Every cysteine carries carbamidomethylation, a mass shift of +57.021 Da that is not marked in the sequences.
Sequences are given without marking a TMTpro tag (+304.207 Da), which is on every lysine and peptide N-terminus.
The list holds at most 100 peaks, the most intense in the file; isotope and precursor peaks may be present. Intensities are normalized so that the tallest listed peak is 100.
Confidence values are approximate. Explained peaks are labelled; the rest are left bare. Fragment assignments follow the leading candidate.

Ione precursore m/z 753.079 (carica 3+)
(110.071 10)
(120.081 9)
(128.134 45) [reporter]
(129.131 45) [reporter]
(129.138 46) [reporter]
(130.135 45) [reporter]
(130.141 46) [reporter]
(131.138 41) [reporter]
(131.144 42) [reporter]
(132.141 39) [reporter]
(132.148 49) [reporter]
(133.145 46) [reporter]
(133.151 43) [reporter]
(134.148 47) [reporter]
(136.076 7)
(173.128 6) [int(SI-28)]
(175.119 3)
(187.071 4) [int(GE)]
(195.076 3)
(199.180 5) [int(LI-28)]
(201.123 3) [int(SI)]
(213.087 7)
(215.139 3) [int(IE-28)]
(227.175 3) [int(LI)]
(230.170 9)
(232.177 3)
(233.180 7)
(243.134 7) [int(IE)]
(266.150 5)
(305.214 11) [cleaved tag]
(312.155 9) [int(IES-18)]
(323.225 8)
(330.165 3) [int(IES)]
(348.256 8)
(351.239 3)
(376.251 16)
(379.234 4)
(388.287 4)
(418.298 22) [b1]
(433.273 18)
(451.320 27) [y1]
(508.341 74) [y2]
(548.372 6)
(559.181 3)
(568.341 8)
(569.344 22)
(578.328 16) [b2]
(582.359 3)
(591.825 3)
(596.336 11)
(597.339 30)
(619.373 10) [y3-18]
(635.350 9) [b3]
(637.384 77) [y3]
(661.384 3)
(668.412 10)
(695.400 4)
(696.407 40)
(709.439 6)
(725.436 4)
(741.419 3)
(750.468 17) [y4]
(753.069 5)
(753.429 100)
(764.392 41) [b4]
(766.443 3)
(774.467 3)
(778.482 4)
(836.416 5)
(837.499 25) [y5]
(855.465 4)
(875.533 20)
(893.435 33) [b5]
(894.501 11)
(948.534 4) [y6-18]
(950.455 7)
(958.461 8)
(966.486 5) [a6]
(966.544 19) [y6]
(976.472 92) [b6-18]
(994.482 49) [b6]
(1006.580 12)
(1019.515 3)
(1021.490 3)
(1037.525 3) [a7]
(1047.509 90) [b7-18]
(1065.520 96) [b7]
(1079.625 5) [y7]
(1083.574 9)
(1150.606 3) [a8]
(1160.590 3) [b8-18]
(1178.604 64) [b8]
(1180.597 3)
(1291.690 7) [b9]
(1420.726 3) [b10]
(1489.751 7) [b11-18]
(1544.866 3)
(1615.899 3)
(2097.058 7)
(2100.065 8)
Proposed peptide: ICGEETALIESIEGK (0.99)
Matched intensity: 74% | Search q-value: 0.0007 | From protein: NADH dehydrogenase [ubiquinone] flavoprotein 1, mitochondrial (Ndufv1, A0A8I6ALF5) | Organism: Rattus norvegicus | Cleavage: one end was not made by the enzyme | Order not fixed by the main ion series: none

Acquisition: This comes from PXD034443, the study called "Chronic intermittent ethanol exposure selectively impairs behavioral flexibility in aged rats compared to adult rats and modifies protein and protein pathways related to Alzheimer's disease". Sample: Rattus norvegicus. Digested with trypsin. Acquisition instrument: Q Exactive HF.